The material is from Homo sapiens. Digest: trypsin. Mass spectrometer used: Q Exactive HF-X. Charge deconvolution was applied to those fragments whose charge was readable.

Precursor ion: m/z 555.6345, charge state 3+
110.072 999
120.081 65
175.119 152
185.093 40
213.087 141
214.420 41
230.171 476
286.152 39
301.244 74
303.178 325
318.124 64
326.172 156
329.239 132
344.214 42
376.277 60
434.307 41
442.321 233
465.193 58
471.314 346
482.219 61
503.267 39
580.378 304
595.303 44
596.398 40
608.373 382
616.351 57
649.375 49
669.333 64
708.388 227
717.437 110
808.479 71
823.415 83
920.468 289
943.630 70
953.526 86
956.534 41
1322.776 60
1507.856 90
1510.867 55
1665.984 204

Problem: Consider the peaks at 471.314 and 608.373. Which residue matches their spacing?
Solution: The spacing of 137.059 matches histidine (H), whose residue mass is 137.059.

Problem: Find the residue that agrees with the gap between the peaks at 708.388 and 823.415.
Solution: Gap: 115.027 | Match: aspartate (D) | Residue mass: 115.027

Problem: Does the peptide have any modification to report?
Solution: Yes. Modification(s): acetylation on the N-terminus, a TMT 6/10/11-plex tag on K2 and carbamidomethylation on C10.

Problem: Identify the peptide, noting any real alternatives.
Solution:
1) (ac)-AK(tmt)HHPDLIFC(cam)R, probability 0.99

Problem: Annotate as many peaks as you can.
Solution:
- 110.072: immonium H
- 120.081: immonium F
- 175.119: y1
- 185.093: internal PD-CO
- 213.087: internal PD
- 230.171: tag ion
- 318.124: y2-NH3
- 326.172: internal PDL
- 465.193: y3-NH3
- 471.314: b2
- 482.219: y3
- 580.378: a3
- 595.303: y4
- 608.373: b3
- 708.388: y5
- 823.415: y6
- 920.468: y7

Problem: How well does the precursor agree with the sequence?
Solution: With a calculated m/z of 555.6346, the error comes to -0.2 ppm.

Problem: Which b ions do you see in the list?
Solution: b2 and b3.

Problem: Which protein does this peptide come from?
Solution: PHD finger-like domain-containing protein 5A (PHF5A, Q7RTV0), residues 2 to 12.

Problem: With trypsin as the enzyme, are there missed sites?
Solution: The enzyme failed to cut after K2, giving a count of 1.